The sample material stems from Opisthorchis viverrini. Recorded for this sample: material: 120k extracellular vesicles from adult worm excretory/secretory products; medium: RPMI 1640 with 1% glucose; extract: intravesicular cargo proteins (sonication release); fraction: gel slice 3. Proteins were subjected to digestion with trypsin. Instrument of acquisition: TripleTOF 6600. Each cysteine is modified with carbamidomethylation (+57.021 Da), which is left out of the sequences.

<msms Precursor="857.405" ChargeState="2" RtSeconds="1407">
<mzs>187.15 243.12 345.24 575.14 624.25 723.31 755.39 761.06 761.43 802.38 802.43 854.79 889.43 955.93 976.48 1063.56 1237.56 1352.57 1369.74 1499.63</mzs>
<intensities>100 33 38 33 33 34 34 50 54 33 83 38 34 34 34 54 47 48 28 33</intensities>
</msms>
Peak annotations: y_3 +VVK 345.24, y_7 802.43, y_8 +S 889.43, y_9 +S 976.48, y_12 +SSS 1237.56, y_13 +D 1352.57, y_14 +F 1499.63, a_2 187.15
Proposed sequence: ITFDSSSSSPNDMVVK
Chance of being right: 0.90
Not ruled out: none close
Modifications: none
Matched intensity: 48%
Bonds covered: 7 of 15
Organism: Opisthorchis viverrini
Stretches of unproven order: I1-T2, P10-M13, V14-K16